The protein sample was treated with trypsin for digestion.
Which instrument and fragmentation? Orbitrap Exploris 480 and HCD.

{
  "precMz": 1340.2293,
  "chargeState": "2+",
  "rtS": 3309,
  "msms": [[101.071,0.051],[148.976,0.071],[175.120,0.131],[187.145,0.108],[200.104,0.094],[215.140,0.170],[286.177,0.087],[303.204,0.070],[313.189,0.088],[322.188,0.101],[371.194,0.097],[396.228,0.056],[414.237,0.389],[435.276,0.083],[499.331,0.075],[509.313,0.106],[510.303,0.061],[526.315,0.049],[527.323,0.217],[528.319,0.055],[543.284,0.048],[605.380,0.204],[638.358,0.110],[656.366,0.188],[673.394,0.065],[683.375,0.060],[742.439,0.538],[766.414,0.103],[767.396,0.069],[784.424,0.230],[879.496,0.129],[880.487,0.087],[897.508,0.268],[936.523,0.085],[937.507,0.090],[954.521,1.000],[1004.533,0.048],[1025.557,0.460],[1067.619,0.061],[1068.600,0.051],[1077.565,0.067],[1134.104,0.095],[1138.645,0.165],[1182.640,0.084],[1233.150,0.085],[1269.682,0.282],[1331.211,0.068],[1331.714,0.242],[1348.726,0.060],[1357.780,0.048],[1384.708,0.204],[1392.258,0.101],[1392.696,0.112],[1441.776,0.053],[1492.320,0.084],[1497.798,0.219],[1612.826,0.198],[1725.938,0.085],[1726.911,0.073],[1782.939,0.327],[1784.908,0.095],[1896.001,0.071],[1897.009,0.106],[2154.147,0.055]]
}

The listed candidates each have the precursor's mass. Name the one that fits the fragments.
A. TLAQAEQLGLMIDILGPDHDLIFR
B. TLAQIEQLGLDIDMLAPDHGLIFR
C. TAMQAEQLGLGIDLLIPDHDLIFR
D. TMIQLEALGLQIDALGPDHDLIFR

Candidate B, TLAQIEQLGLDIDMLAPDHGLIFR. Counting the matched b and y ions gives 12 for A, 25 for B, 3 for C and 5 for D.

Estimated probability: 90%
Assigned peaks: 101.071 is Imm-Q; 175.120 is y1; 187.145 is a2; 200.104 is internal AQ; 215.140 is b2; 286.177 is b3; 313.189 is internal LAQ; 322.188 is y2; 371.194 is internal QIE; 396.228 is b4-H2O; 414.237 is b4; 435.276 is y3; 509.313 is b5-H2O; 527.323 is b5; 605.380 is y5; 638.358 is b6-H2O; 656.366 is b6; 742.439 is y6; 766.414 is b7-H2O; 767.396 is b7-NH3; 784.424 is b7; 879.496 is b8-H2O; 880.487 is b8-NH3; 897.508 is b8; 936.523 is b9-H2O; 937.507 is b9-NH3; 954.521 is b9; 1025.557 is y9; 1067.619 is b10; 1138.645 is y10; 1182.640 is b11; 1233.150 is y22 2+; 1269.682 is y11; 1331.211 is precursor-H2O 2+; 1331.714 is precursor-NH3 2+; 1384.708 is y12; 1497.798 is y13; 1612.826 is y14; 1725.938 is b16; 1782.939 is y16; 1896.001 is y17; 1897.009 is y17 iso1